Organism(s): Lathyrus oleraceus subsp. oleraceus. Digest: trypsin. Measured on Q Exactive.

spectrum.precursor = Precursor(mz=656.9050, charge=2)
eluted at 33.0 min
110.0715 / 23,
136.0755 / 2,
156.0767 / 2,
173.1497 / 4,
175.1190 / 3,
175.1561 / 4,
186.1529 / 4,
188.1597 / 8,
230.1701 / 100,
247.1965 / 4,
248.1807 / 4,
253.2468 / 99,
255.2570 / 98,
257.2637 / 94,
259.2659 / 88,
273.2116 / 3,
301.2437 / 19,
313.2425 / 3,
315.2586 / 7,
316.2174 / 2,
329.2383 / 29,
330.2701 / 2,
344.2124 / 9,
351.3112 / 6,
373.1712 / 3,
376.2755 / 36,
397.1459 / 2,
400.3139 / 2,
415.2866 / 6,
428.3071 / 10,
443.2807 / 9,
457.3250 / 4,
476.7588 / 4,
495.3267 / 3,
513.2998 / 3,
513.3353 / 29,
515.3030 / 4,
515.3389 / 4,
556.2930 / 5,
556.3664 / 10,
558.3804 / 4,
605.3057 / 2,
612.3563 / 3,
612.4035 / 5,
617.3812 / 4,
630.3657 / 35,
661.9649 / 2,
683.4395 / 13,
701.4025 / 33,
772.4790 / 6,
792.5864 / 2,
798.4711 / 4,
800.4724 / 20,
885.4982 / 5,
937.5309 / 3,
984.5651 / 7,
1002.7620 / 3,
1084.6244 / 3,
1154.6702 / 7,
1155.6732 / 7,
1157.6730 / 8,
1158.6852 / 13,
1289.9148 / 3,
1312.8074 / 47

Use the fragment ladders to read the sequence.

The precursor at m/z 656.9050 with charge 2+ has a neutral mass of 1311.795 Da.

y series, C-terminal end first, starting from the mass of water plus a proton (19.018):
y1 376.2755: +357.2577 = K(+229.16)
y2 513.3353: +137.0598 = H
y3 612.4035: +99.0682 = V
y4 683.4395: +71.0360 = A
y5 798.4711: +115.0316 = D
y6 885.4982: +87.0271 = S
y7 984.5651: +99.0669 = V
Gap from the last y ion to MH+: 328.24 = V with the terminal +229.16

b ladder, starting at 1.007 for a proton, read from the N-terminus:
b1 329.2383: +328.2310 = V with the terminal +229.16
b2 428.3071: +99.0688 = V
b3 515.3389: +87.0318 = S
b4 630.3657: +115.0268 = D
b5 701.4025: +71.0368 = A
b6 800.4724: +99.0699 = V
b7 937.5309: +137.0585 = H
The whole peptide (MH+ - H2O) lies 357.26 above the last b ion, matching K(+229.16)

Spectrum assigned to [TMT6plex]-VVSDAVHK[TMT6plex] (calc. 1311.792 Da).

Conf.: very strong
Peak identities: 110.0715 = Imm-H; 230.1701 = whole tag; 301.2437 = a1; 329.2383 = b1; 373.1712 = int(VSDA); 376.2755 = y1; 400.3139 = a2; 428.3071 = b2; 495.3267 = y2-H2O; 513.3353 = y2; 515.3389 = b3; 612.3563 = b4-H2O; 612.4035 = y3; 630.3657 = b4; 683.4395 = y4; 701.4025 = b5; 772.4790 = a6; 798.4711 = y5; 800.4724 = b6; 885.4982 = y6; 937.5309 = b7; 984.5651 = y7